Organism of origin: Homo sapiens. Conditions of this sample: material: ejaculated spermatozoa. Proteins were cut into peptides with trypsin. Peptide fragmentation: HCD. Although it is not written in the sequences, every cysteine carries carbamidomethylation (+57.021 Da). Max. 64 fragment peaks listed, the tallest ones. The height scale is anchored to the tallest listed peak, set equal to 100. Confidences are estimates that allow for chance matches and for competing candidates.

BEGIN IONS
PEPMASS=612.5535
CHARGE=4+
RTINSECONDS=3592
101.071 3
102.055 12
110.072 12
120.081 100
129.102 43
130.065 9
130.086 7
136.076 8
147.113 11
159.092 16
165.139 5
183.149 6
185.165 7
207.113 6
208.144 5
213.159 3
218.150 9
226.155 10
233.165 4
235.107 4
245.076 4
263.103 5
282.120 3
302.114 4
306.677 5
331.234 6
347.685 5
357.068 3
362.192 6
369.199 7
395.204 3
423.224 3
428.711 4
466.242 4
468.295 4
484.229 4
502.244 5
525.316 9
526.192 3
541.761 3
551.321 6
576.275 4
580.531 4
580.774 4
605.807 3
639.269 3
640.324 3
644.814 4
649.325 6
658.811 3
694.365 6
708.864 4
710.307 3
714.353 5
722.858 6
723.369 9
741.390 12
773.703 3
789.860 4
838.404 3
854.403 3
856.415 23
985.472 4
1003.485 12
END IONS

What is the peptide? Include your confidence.
KPPIDKTEWDSFFDESGHLAK
Assignment confidence: very high

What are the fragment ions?
102.055 = imm E, 110.072 = imm H, 120.081 = imm F, 129.102 = y1-H2O, 130.086 = y1-NH3, 147.113 = y1, 159.092 = imm W, 207.113 = internal SF-CO, 208.144 = b2-H2O, 218.150 = y2, 226.155 = b2, 235.107 = internal SF, 245.076 = internal DE, 263.103 = internal FD, 282.120 = internal SGH, 302.114 = internal WD, 306.677 = y6++, 331.234 = y3, 362.192 = y7-H2O++, 395.204 = internal SGHL, 423.224 = internal PPID, 428.711 = y8++, 468.295 = y4, 502.244 = y9++, 525.316 = y5, 551.321 = b5, 580.531 = y20++++, 605.807 = b10++, 640.324 = b11-H2O++, 649.325 = b11++, 722.858 = b12++, 741.390 = y7, 773.703 = y20+++, 838.404 = y8-H2O, 856.415 = y8, 985.472 = y9-H2O, 1003.485 = y9